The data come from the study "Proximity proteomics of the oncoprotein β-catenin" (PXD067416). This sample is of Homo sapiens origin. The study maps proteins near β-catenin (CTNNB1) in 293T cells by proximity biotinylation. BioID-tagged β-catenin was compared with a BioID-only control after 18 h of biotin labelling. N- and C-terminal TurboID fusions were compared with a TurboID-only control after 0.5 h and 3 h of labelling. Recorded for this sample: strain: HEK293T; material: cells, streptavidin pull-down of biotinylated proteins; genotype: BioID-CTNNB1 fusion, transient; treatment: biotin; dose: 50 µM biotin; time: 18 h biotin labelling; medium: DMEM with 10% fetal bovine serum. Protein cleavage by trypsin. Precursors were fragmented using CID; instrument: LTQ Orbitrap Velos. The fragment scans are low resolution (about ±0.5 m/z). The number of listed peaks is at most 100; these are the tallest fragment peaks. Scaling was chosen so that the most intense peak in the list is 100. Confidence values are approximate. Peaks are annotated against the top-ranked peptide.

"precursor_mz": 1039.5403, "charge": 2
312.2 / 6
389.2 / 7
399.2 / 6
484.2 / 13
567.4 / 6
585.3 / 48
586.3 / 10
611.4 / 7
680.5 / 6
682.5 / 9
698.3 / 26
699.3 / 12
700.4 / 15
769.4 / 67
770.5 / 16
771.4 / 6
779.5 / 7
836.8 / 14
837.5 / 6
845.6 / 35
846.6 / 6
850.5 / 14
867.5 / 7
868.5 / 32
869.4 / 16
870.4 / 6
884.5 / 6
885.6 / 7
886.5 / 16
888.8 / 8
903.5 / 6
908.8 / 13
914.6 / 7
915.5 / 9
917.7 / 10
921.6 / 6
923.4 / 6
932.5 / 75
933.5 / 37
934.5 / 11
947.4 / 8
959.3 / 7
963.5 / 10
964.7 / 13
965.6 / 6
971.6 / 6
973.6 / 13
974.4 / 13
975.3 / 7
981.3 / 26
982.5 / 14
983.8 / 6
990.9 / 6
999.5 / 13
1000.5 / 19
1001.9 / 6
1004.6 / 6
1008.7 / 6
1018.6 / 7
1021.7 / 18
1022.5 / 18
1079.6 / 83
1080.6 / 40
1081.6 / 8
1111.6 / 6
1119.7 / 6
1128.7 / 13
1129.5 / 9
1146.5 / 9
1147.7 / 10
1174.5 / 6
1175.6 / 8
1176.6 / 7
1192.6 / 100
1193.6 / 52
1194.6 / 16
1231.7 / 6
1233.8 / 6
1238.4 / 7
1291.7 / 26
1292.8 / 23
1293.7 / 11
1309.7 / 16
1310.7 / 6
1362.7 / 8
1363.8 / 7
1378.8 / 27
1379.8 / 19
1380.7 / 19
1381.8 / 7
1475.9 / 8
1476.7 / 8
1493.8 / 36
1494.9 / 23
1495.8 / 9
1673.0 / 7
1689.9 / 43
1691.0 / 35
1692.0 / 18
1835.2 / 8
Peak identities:
  484.2 y4
  698.3 y6 +IT
  932.5 y8 +YA
  1079.6 y9 +F
  1192.6 y10 +L
  1291.7 y11 +V
  1378.8 y12 +S
  1493.8 y13 +D
  1689.9 y15 +PV
  845.6 y15²⁺
  917.7 y17²⁺ +GS
  389.2 b4
  700.4 b7 +PVD
  886.5 b9 +SV
  999.5 b10 +L
  1146.5 b11 +F
  1309.7 b12 +Y
  1380.7 b13 +A
  973.6 b18²⁺
  680.5 y6-H2O
  914.6 y8-H2O
  915.5 y8-NH3
  1174.5 y10-H2O
  1175.6 y10-NH3
  1476.7 y13-NH3
  868.5 b9-H2O
  1362.7 b13-H2O
  971.6 a10
  585.3 y5 or b6
  769.4 y7 or b8-H2O
  699.3 y6 M+1
  869.4 b9-H2O M+1
  933.5 y8 M+1
  1080.6 y9 M+1
  1176.6 y10-NH3 M+1
  1193.6 y10 M+1
  1292.8 y11 M+1
  1310.7 b12 M+1
  1363.8 b13-H2O M+1
  1379.8 y12 M+1
  1381.8 b13 M+1
  1494.9 y13 M+1
  1691.0 y15 M+1
Proposed sequence: MLGSPVDSVLFYAITTLHN
Match confidence: very strong
Modified residues: none
Chemical formula: C95H148N22O28S
Calculated mass: 2077.0554 Da
Error: +5.1 ppm
Explained intensity: 67%
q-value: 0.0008
From protein: Catenin beta-1 (CTNNB1, P35222)
Location: 243-261
Precursor neutral mass: 2077.066 Da